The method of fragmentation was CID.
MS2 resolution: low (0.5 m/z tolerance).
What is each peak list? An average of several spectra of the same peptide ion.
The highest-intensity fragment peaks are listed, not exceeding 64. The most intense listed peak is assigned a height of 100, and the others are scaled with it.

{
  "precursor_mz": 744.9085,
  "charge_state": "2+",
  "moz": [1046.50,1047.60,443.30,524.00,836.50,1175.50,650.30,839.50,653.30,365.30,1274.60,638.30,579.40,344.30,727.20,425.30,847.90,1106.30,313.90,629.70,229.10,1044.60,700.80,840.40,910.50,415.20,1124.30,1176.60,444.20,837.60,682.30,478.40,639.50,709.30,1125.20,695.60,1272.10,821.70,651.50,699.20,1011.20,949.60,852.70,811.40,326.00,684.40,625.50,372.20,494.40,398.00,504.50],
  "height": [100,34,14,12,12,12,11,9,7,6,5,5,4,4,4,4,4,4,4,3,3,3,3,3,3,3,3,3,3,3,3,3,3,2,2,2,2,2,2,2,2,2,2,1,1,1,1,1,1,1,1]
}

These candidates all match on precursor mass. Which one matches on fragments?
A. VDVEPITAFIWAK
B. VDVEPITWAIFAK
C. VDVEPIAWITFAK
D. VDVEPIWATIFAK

Candidate D: VDVEPIWATIFAK. Matches among the b and y ions: 12 for A, 16 for B, 16 for C and 21 for D.

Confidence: 99%
Interpreted peaks: 365.30 (y3), 415.20 (a4), 425.30 (b4-H2O), 443.30 (b4), 444.20 (b4 isotope), 478.40 (y4), 524.00 (y9 2+), 579.40 (y5), 650.30 (y6), 653.30 (b6), 695.60 (y12 2+), 836.50 (y7), 837.60 (y7 isotope), 839.50 (b7), 840.40 (b7 isotope), 910.50 (b8), 1046.50 (y9), 1047.60 (y9 isotope), 1175.50 (y10), 1176.60 (y10 isotope), 1274.60 (y11)